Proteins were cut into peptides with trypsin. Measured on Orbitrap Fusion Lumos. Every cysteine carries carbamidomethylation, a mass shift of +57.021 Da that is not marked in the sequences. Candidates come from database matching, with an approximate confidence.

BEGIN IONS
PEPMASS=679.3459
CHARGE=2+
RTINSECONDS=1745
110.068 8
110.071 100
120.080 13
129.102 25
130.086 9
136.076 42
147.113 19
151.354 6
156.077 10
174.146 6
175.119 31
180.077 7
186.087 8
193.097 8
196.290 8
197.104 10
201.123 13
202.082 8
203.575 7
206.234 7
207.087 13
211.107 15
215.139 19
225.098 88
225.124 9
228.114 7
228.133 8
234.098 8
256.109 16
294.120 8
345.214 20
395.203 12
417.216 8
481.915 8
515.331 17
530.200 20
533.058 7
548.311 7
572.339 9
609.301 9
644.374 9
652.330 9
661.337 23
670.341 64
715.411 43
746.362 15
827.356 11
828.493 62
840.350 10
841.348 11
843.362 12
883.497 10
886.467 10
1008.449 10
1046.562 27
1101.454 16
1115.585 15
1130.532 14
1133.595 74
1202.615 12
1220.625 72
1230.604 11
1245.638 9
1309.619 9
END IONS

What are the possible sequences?
1) HSSW[Dioxidation]LAEVQIR	probable

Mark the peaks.
110.07,imm(H)
175.12,y1
197.10,a2
207.09,b2-H2O
225.10,b2
228.13,internal VQ
294.12,b3-H2O
515.33,y4
530.20,b4
644.37,y5
670.34,parent-H2O++
715.41,y6
828.49,y7
843.36,b7
1046.56,y8
1115.59,y9-H2O
1133.60,y9
1202.62,y10-H2O
1220.63,y10

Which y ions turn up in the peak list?
y1, y4, y5, y6, y7, y8, y9 and y10.

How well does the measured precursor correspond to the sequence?
We calculate m/z 679.3466, so the error is -1.0 ppm.